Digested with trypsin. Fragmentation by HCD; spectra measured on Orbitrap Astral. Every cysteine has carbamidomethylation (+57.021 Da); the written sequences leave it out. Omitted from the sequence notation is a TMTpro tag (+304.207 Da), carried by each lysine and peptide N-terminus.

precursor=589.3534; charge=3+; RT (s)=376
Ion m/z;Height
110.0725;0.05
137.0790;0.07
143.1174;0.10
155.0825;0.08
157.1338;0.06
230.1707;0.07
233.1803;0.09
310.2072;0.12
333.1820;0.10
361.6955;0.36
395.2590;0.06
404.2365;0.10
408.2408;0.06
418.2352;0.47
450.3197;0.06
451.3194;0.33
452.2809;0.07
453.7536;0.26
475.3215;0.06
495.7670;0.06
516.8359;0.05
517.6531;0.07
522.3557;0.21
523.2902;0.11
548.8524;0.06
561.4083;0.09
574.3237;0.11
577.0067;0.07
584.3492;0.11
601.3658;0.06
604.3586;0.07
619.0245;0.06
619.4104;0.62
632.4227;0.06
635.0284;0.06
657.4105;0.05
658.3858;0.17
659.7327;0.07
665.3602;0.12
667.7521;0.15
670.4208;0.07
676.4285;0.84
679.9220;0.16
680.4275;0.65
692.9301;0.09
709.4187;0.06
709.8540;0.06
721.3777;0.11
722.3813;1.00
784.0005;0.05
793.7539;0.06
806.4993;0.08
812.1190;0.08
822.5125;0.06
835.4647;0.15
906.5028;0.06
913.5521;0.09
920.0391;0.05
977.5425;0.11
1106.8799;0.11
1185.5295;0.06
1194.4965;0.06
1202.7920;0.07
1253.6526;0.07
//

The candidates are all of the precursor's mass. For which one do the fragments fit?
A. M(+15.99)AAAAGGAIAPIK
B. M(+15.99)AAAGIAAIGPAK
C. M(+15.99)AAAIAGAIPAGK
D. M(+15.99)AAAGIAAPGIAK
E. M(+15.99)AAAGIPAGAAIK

Final answer: B, M(+15.99)AAAGIAAIGPAK.

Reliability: near certain, 99%
Assigned peaks: 451.32 y1 | 522.36 y2 | 619.41 y3 | 310.21 y3++ | 676.43 y4 | 395.26 y5++ | 523.29 b2 | 665.36 b4 | 722.38 b5 | 835.46 b6 | 906.50 b7 | 977.54 b8 | 601.37 b4-CH4SO | 658.39 b5-CH4SO | 155.08 int(GP)